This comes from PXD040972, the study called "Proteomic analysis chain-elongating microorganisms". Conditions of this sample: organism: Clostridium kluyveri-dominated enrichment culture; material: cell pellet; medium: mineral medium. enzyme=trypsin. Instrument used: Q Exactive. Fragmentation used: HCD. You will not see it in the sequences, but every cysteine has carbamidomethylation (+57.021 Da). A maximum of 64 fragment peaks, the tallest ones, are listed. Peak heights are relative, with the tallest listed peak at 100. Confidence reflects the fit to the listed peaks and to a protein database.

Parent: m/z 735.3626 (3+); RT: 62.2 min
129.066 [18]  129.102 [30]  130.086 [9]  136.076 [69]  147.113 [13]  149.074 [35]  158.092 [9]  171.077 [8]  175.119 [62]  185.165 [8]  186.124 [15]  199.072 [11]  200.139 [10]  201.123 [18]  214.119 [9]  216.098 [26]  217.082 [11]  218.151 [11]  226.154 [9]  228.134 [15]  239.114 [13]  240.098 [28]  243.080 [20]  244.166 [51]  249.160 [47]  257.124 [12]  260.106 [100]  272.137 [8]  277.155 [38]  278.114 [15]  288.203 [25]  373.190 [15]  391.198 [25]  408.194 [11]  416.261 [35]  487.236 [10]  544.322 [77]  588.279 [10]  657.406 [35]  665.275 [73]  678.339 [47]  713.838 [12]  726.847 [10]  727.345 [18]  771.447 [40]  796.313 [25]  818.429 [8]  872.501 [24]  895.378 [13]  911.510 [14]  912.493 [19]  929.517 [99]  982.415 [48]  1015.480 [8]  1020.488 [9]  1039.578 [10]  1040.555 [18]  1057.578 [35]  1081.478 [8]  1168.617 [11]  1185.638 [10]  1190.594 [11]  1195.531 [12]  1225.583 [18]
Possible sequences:
1. MQINTNTSEQQGTNIQQLR, 99%
Calculated mass: 2203.0651 Da | Intensity explained: 48% | Bonds covered: 14 of 18 | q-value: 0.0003 | Residues whose order the peaks leave open: M1-Q2, N6-E9
Fragment annotation: 175.119 (y1), 288.203 (y2), 416.261 (y3), 544.322 (y4), 657.406 (y5), 771.447 (y6), 872.501 (y7), 929.517 (y8), 1057.578 (y9), 1185.638 (y10), 260.106 (b2), 373.190 (b3), 487.236 (b4), 588.279 (b5), 158.092 (y1-NH3), 911.510 (y8-H2O), 912.493 (y8-NH3), 1040.555 (y9-NH3), 1168.617 (y10-NH3), 243.080 (b2-NH3), 199.072 (int SE-H2O), 200.139 (int IN-CO), 216.098 (int NT), 217.082 (int SE), 228.134 (int IN), 257.124 (int QQ)